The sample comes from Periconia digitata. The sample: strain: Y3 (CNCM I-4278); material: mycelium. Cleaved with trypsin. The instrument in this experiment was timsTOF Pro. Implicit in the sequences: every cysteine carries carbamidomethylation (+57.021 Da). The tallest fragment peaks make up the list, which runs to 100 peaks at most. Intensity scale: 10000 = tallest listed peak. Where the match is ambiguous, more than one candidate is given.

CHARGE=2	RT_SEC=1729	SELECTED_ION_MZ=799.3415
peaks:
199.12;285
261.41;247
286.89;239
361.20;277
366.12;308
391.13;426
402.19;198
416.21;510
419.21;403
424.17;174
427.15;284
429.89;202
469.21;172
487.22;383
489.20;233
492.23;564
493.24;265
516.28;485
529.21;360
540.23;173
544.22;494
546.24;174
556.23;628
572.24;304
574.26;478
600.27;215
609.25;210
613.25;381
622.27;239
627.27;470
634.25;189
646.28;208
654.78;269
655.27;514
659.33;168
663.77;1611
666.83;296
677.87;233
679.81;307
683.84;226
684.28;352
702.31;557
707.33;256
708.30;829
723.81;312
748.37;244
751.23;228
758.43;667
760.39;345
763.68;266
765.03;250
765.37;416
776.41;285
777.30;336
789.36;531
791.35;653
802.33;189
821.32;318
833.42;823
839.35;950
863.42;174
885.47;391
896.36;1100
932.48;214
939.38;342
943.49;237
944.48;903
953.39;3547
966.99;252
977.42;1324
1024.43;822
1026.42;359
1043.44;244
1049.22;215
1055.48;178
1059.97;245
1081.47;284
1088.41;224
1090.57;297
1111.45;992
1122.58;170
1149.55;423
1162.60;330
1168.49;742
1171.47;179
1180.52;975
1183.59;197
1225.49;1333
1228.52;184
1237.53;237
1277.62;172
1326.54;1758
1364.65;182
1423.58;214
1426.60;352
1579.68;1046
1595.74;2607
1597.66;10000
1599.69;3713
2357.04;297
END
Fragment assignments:
y2	361.20
b6-H2O	469.21
b6	487.22
y10²⁺	556.23
b7	574.26
y12²⁺	613.25
b8-H2O	627.27
y13-H2O²⁺	654.78
y13-NH3²⁺	655.27
y13²⁺	663.77
b9-H2O	684.28
b9	702.31
y5	708.30
y6	839.35
y7	896.36
y8	953.39
b12	977.42
y9	1024.43
b13-H2O	1088.41
y10	1111.45
y11	1168.49
y12	1225.49
y13	1326.54
b15	1423.58
parent	1597.66
Call: DGVTGGSAGGMSEMWR
Assignment confidence: very strong
PTMs: none; Elemental formula: C64H100N20O24S2; Calculated mass: 1596.6661 Da; Intensity explained: 50%; Backbone bonds with an ion: 12 of 15; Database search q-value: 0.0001; Organism: Periconia digitata; Order taken from the database: D1-V3, E13-M14